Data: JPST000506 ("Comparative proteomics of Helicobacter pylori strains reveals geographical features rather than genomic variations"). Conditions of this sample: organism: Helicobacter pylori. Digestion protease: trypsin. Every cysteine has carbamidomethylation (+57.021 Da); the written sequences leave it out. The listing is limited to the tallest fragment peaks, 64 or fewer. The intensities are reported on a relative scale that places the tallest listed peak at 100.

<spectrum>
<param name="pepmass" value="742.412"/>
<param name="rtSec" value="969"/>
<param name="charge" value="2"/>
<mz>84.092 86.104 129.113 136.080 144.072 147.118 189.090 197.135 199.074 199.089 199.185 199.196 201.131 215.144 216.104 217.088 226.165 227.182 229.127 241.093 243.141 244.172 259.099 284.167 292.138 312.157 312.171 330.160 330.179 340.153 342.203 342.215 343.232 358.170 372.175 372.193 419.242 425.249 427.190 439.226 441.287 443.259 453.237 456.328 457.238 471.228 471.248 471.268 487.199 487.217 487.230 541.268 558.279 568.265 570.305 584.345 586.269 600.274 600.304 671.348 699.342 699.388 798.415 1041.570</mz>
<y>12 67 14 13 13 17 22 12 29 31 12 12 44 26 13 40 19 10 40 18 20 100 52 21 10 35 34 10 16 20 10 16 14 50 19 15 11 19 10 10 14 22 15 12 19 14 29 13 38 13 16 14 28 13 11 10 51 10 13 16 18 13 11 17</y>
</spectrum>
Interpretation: DTLLDLEEVIVPK
Reliability: near certain
Formula: C67H114N14O23 | Monoisotopic mass: 1482.8181 Da | Share of listed intensity explained: 38% | Residues whose order the peaks leave open: D1-T2, E7-V9
Marked peaks:
147.12 → y1
189.09 → a2
199.07 → b2-H2O
217.09 → b2
244.17 → y2
312.16 → b3-H2O
330.16 → b3
340.15 → internal-DLE-H2O
342.20 → internal-LLD
343.23 → y3
358.17 → internal-DLE
372.18 → internal-LEE
425.25 → b4-H2O
443.26 → b4
456.33 → y4
471.25 → internal-LDLE
487.22 → internal-DLEE
558.28 → b5
671.35 → b6
1041.57 → y9